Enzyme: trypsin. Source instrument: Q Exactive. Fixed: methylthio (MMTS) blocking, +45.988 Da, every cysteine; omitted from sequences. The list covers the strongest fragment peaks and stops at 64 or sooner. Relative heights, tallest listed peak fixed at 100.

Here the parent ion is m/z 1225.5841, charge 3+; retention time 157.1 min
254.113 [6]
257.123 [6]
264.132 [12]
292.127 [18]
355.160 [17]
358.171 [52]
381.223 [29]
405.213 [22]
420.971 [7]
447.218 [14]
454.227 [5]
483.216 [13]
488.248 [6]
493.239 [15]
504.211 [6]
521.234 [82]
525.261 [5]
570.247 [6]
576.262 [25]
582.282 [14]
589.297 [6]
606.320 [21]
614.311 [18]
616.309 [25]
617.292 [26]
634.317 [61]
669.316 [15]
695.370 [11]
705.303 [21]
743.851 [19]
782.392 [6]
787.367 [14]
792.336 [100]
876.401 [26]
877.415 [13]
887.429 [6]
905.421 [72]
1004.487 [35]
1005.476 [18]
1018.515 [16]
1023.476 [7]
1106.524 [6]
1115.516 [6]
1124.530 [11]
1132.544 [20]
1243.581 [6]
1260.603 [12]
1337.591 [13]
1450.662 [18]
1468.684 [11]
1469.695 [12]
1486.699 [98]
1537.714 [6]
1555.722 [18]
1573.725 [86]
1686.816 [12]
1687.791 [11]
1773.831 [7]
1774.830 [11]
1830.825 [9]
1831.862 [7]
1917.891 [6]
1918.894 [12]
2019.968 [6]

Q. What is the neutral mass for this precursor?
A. The calculation (m/z − 1.00728) × 3 returns 3673.730 Da.

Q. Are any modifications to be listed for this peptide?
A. None to report.

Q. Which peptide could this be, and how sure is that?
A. TQQYIPSSISAAFDFTSGSISPEQQVISEENDAK
ID confidence: 99%

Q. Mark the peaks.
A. 257.123: int(QQ), 264.132: int(QY-CO), 292.127: int(QY), 355.160: int(PEQ), 358.171: b3, 405.213: int(QYI), 447.218: y4, 483.216: int(PEQQ), 493.239: a4, 504.211: b4-NH3, 521.234: b4, 576.262: y5, 582.282: int(PEQQV), 606.320: a5, 616.309: b5-H2O, 617.292: b5-NH3, 634.317: b5, 695.370: int(PEQQVI), 705.303: y6, 743.851: y13++, 787.367: y14++, 792.336: y7, 887.429: y16++, 1004.487: y9, 1018.515: b9, 1106.524: y31+++, 1115.516: y10-NH3, 1132.544: y10, 1243.581: y11-NH3, 1260.603: y11, 1468.684: y13-H2O, 1469.695: y13-H2O isotope, 1486.699: y13, 1555.722: y14-H2O, 1573.725: y14, 1686.816: y15, 1773.831: y16, 1774.830: y16 isotope, 1917.891: y18, 1918.894: y18 isotope